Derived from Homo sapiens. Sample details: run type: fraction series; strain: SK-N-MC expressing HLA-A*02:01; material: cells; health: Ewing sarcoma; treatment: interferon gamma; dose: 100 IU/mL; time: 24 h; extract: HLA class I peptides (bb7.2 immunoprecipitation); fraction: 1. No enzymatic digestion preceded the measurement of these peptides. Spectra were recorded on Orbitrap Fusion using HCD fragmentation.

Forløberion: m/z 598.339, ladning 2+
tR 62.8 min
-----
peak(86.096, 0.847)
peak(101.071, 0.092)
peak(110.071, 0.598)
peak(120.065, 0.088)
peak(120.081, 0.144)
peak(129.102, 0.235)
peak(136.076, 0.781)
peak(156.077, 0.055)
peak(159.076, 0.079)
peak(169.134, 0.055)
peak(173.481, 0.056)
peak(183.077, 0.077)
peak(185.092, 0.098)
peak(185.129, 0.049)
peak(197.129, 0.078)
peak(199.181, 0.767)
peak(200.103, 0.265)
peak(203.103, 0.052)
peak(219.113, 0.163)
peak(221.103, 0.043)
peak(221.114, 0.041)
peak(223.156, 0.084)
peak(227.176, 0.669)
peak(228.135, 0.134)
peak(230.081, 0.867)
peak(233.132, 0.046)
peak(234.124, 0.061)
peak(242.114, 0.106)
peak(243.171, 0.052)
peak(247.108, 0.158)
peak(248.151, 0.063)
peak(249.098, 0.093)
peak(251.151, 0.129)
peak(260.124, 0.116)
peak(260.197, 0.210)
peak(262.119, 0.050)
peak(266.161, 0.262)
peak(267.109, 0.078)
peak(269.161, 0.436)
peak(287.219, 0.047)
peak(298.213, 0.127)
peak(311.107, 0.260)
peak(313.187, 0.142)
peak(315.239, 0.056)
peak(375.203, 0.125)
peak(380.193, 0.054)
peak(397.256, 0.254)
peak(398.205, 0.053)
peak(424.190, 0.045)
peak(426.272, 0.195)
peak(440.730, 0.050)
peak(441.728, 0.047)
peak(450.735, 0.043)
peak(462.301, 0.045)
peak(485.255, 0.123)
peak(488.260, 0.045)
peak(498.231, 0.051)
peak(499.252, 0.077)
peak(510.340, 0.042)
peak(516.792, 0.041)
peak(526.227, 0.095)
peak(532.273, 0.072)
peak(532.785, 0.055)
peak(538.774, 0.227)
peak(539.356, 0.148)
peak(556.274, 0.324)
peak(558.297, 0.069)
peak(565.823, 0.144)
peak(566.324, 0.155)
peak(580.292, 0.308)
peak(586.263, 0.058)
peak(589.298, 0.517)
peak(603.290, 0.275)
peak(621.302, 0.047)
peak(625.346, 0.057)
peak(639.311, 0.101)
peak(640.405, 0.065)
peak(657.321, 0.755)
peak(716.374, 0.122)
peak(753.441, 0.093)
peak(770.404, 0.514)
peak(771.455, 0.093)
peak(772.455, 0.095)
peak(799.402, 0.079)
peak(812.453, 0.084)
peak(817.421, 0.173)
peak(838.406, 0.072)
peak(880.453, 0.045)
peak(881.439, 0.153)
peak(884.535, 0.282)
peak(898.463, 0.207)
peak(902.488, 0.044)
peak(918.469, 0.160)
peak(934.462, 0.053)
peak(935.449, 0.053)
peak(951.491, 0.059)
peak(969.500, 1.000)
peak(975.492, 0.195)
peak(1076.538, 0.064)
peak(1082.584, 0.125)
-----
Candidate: ILAQITGTEHL
Conf.: 0.99
Elemental formula: C53H90N14O17
Theoretical neutral mass: 1194.6608 Da
Share of listed intensity explained: 50%
Backbone bonds with an ion: 9 of 10
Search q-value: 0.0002
Protein: PDZ and LIM domain protein 5 (PDLIM5, Q96HC4)
Location: 285-295
Species: Homo sapiens
Neutral mass: 1194.663 Da
Marked peaks: {"86.096": "imm L/I", "101.071": "imm Q", "110.071": "imm H", "159.076": "internal TG", "185.129": "internal LA", "199.181": "a2", "200.103": "internal AQ", "227.176": "b2", "242.114": "internal TGT-H2O", "249.098": "internal EH-H2O", "251.151": "y2-H2O", "260.124": "internal TGT", "267.109": "internal EH", "269.161": "y2", "298.213": "b3", "313.187": "internal LAQ", "380.193": "y3-H2O", "398.205": "y3", "426.272": "b4", "440.730": "y8-H2O²⁺", "485.255": "y9²⁺", "499.252": "y4", "539.356": "b5", "556.274": "y5", "639.311": "y6-H2O", "640.405": "b6", "657.321": "y6", "770.404": "y7", "880.453": "y8-H2O", "881.439": "y8-NH3", "898.463": "y8", "951.491": "y9-H2O", "969.500": "y9", "1082.584": "y10"}
Likely also present: YM(ox)INFIHKL, 2+, precursor 597.82. Ions: y2 260.197, b2 311.107, y3 397.256, b3 424.190, y4 510.340, y6 771.455, y7 884.535, b7 935.449